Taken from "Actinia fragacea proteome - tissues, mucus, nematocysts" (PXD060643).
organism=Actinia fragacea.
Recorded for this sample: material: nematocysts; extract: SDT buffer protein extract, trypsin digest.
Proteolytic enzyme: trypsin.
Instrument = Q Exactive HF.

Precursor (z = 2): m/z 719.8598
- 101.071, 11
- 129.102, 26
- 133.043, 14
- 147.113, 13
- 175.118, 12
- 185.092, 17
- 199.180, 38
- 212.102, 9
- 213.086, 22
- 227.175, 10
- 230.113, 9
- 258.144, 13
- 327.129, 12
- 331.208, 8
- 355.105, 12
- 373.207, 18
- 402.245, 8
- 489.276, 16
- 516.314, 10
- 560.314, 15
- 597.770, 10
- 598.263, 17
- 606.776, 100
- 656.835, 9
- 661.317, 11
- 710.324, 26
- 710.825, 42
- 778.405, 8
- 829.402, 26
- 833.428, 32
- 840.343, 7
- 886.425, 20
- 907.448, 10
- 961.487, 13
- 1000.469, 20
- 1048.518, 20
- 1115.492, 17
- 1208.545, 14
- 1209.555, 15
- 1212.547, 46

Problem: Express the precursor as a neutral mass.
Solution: Multiplying (m/z − 1.00728) by 2 gives a neutral mass of 1437.705 Da.

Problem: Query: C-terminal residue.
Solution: K, lysine.

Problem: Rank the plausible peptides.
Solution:
1. IIPDNGPASSNPEK (99%)

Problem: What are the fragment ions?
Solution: {"129.10": "y1-H2O", "147.11": "y1", "185.09": "int PD-CO", "199.18": "a2", "212.10": "int NP", "213.09": "int PD", "227.18": "b2", "258.14": "y2-H2O", "327.13": "int PDN", "373.21": "y3", "597.77": "y12-H2O^2+", "598.26": "y12-NH3^2+", "606.78": "y12^2+", "661.32": "y6", "778.41": "b8", "829.40": "y8", "886.43": "y9", "1000.47": "y10", "1115.49": "y11", "1212.55": "y12"}
Probable second peptide in the scan: QTC[Carbamidomethyl]SQLC[Carbamidomethyl]ASAGVR, charge 2, m/z 719.33; its peaks: y1 175.12, b2 230.11, y3 331.21, y4 402.25, y5 489.28, y6 560.31, y8 833.43, y9 961.49, y10 1048.52, y11 1208.55